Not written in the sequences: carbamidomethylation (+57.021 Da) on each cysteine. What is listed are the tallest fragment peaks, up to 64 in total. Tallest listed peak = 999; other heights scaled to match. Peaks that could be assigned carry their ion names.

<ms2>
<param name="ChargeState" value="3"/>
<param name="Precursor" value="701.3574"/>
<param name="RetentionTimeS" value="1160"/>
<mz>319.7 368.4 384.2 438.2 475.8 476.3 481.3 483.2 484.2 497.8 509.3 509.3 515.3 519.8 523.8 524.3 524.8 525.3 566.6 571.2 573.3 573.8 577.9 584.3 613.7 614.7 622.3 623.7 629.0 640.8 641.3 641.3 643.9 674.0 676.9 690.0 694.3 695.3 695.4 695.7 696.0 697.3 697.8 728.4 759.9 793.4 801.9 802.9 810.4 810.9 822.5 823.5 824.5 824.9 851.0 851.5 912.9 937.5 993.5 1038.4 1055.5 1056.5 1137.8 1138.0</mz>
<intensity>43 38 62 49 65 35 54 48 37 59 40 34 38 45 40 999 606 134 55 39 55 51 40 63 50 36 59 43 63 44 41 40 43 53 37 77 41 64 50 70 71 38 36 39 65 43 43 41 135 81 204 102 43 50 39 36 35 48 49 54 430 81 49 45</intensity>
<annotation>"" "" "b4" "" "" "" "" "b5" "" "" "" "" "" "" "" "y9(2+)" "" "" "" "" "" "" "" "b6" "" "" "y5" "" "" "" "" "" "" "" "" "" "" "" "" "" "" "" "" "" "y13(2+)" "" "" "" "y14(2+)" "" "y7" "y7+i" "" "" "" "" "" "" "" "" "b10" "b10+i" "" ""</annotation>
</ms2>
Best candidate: [-17.0265]-QASNVTNKNDPKSINSRVF
Probability: 99%
Modified residues: cyclisation to pyroglutamate on the N-terminus; Share of listed intensity explained: 42%; Protein match: RNA-binding protein Raly (RALY, Q9UKM9); Species: Homo sapiens; Precursor neutral mass: 2101.050 Da; Order not shown by the fragments: Q1-N4, N7-D10, P11-K12, S13-I14, N15-F19

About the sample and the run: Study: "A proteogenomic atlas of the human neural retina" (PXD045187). organism=Homo sapiens. Sample details: material: neural retina; clinical group: healthy (no visual impairment). The protease here was chymotrypsin. Mass spectrometer used: timsTOF Pro 2. Expect fragment mass errors of up to 0.5 m/z.